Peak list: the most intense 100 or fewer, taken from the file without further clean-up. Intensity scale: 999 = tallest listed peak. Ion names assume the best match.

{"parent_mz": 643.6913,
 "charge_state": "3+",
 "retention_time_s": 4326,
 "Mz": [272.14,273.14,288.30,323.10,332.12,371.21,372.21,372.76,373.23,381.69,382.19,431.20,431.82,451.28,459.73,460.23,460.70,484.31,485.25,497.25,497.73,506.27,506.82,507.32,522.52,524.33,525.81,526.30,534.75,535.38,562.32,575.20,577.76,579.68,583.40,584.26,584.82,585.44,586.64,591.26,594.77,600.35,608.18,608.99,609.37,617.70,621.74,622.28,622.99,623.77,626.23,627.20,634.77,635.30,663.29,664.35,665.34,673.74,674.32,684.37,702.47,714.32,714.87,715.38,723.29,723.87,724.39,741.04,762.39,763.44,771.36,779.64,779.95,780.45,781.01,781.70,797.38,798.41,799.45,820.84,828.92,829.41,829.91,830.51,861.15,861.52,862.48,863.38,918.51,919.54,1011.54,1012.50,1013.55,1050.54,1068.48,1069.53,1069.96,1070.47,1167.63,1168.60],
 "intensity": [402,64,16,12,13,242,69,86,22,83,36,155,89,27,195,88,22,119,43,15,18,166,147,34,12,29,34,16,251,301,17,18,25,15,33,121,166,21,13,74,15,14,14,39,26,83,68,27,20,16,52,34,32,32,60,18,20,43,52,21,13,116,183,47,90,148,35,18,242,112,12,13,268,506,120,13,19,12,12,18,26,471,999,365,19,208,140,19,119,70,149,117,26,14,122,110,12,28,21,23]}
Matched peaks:
272.14,y2 +PR
371.21,y3 +V
484.31,y4 +L
583.40,y5 +V
1011.54,y9
506.27,y9(2+)
1068.48,y10 +G
534.75,y10(2+)
1167.63,y11 +V
584.26,y11(2+)
663.29,b4
762.39,b5 +V
381.69,b5(2+)
861.52,b6 +V
431.20,b6(2+)
918.51,b7 +G
459.73,b7(2+)
673.74,b11(2+)
723.87,b12(2+) +V
779.95,b13(2+) +L
829.91,b14(2+) +V
525.81,y10-H2O(2+)
714.32,b12-H2O(2+)
635.30,a4
372.21,y3+i
485.25,y4+i
664.35,b4+i
763.44,b5+i
862.48,b6+i
919.54,b7+i
1012.50,y9+i
Assignment: (+304.21)-AADTVVGPDDTVLVPR
Estimated confidence: confident, 99%
Could also be: none
Calculated monoisotopic mass: 1928.0539 Da; Intensity explained: 54%; Cleavages seen: 8 of 15; Species: Streptomyces formicae; Residues the ladder does not order: A1-T4, P8-T11, P15-R16

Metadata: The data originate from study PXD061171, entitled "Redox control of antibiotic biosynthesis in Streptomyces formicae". Sample species: Streptomyces formicae. Sample conditions: material: whole-cell biomass; medium: SFM agar; time: 5 days growth. Digest: trypsin. Fragmentation was carried out by CID, with Orbitrap Eclipse as the instrument. Fragment masses are of low resolution, good to about 0.5 m/z.